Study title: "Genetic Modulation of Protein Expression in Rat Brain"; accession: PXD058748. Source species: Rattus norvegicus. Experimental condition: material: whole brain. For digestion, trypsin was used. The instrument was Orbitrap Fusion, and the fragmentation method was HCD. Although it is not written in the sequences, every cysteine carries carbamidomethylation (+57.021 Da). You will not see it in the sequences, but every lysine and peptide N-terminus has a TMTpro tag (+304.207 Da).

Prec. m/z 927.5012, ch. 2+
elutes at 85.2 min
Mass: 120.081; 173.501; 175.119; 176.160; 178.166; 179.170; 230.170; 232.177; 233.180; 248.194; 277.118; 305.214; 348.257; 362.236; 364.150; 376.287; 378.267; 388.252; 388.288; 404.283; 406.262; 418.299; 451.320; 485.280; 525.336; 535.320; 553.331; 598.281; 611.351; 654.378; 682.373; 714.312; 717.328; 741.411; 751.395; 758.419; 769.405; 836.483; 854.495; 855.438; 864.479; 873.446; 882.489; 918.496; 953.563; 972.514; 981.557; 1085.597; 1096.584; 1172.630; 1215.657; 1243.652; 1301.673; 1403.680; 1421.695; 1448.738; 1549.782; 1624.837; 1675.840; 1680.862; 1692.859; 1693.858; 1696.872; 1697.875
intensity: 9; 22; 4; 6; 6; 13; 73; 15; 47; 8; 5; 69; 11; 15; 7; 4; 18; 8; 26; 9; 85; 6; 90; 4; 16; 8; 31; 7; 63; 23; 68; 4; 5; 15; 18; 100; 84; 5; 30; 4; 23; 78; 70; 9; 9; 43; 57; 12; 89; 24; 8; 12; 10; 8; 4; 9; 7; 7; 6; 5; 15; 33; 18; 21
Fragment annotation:
451.320	y1 +K
611.351	y2 +C
758.419	y3 +F
873.446	y4 +D
972.514	y5 +V
1085.597	y6 +L
1172.630	y7 +S
1301.673	y8 +E
1448.738	y9 +F
406.262	b1 +T
553.331	b2 +F
682.373	b3 +E
769.405	b4 +S
882.489	b5 +L
981.557	b6 +V
1096.584	b7 +D
1243.652	b8 +F
1403.680	b9 +C
855.438	y4-H2O
535.320	b2-H2O
751.395	b4-H2O
864.479	b5-H2O
378.267	a1
525.336	a2
654.378	a3
741.411	a4
854.495	a5
953.563	a6
1215.657	a8
918.496	prec-H2O^2
277.118	int FE
364.150	int FES
120.081	imm(F)
305.214	whole tag
Top candidate: TFESLVDFCK
Conf.: 0.99
Modified residues: only the fixed ones
Formula: C72[13C]14H134N14[15N]4O24S
Explained intensity: 74%
Cleavages seen: 9 of 9